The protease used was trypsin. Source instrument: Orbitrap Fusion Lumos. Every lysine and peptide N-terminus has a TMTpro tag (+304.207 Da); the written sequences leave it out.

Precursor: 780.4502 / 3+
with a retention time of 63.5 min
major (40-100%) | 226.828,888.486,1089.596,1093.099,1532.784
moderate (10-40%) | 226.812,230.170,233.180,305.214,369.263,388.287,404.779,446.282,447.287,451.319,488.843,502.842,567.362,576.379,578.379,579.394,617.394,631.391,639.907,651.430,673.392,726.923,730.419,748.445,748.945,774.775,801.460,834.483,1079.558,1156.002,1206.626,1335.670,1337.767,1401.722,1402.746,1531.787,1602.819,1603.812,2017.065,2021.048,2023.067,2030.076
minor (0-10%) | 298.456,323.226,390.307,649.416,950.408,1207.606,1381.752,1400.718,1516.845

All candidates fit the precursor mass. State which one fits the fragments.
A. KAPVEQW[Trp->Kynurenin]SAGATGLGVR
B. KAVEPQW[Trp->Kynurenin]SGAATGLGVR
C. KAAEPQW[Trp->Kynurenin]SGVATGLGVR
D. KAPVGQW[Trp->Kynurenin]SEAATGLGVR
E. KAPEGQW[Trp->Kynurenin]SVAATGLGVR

Choice A (KAPVEQW[Trp->Kynurenin]SAGATGLGVR). b and y ions matched to peaks: 13 for A, 10 for B, 5 for C, 7 for D and 5 for E.

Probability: 90%
Identified fragments: 305.214 whole tag, 369.263 b1++, 404.779 b2++, 502.842 b4++, 567.362 b5++, 631.391 b6++, 673.392 y7, 730.419 y8, 774.775 precursor-NH3+++, 801.460 y9, 888.486 y10, 1206.626 y12, 1335.670 y13, 1531.787 y15, 1532.784 y15 iso1, 1602.819 y16, 1603.812 y16 iso1